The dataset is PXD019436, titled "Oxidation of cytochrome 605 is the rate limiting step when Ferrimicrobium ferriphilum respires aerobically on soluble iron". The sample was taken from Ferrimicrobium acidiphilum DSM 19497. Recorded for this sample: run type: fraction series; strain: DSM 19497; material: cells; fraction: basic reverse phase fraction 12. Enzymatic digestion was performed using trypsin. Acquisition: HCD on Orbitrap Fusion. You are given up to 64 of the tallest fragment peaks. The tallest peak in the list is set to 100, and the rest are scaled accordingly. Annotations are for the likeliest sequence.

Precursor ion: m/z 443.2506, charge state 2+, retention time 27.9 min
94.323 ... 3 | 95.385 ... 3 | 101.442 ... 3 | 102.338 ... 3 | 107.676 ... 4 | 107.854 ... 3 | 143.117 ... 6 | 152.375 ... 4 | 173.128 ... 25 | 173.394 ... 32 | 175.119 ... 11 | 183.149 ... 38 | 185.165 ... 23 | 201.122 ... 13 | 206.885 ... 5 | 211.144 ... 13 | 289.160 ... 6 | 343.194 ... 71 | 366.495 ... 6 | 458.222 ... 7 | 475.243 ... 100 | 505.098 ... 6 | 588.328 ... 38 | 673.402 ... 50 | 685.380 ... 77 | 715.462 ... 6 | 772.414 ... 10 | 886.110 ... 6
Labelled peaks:
175.119  y1
289.160  y2
475.243  y3
588.328  y4
685.380  y5
343.194  y5^2
772.414  y6
201.122  b2
458.222  y3-NH3
173.128  a2
183.149  internal PI-CO
211.144  internal PI
Candidate peptides: {"LSPIWNR": "99%"}
Modifications: none | Precursor mass error: -0.2 ppm | Share of listed intensity explained: 72% | Protein's organism: Ferrimicrobium acidiphilum | Stretches of unproven order: none